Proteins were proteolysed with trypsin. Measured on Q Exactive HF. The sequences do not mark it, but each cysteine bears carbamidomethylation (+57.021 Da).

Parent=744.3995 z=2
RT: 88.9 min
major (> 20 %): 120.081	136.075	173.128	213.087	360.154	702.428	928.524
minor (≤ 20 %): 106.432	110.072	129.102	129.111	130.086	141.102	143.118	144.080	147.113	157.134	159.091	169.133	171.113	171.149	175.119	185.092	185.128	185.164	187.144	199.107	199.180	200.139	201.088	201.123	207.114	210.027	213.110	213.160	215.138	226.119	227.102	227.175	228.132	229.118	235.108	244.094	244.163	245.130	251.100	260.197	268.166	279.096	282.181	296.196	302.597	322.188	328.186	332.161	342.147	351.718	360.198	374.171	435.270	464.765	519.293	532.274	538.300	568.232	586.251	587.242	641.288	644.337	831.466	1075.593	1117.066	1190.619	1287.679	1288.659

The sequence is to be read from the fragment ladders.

Precursor m/z = 744.3995, charge = 2+, neutral mass = 1486.784 Da.

Reading the y ions from the C-terminus, with water plus a proton (19.018) as the start:
y1 175.119: +156.101 = R
y2 322.188: +147.069 = F
y3 435.270: +113.082 = L/I
y(n) 702.428: +267.158 = an unresolved gap
y(n) 831.466: +129.038 = E
y(n) 928.524: +97.058 = P
y(n) 1075.593: +147.069 = F
y(n) 1190.619: +115.026 = D
y(n) 1287.679: +97.060 = P
Taking the last y ion from MH+ leaves 200.11 = perhaps L/I + S, or T + V (order unknown)

Putting the steps together: [gap 200.11]PDFPE[gap 267.158]LFR. This is not a full sequence. Read L as L or I.

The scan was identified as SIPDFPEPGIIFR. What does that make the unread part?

200.11: SI, 200.116 by calculation
267.158: PGI, 267.158 by calculation
Total: 1486.782 Da calculated, 1486.784 Da from the precursor.

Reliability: 99%
Annotation: 175.119 = y_1+; 322.188 = y_2+; 435.270 = y_3+; 702.428 = y_6+; 351.718 = y_6++; 831.466 = y_7+; 928.524 = y_8+; 464.765 = y_8++; 1075.593 = y_9+; 538.300 = y_9++; 1190.619 = y_10+; 1287.679 = y_11+; 644.337 = y_11++; 201.123 = b_2+; 173.128 = a_2+; 143.118 = internal-GI-CO; 171.113 = internal-GI; 185.092 = internal-PD-CO; 199.107 = internal-PE-CO; 199.180 = internal-II-CO; 213.087 = internal-PD; 227.102 = internal-PE; 227.175 = internal-II; 245.130 = internal-FP; 268.166 = internal-PGI; 360.154 = internal-PDF; 374.171 = internal-FPE; 586.251 = internal-PDFPE; 120.081 = imm F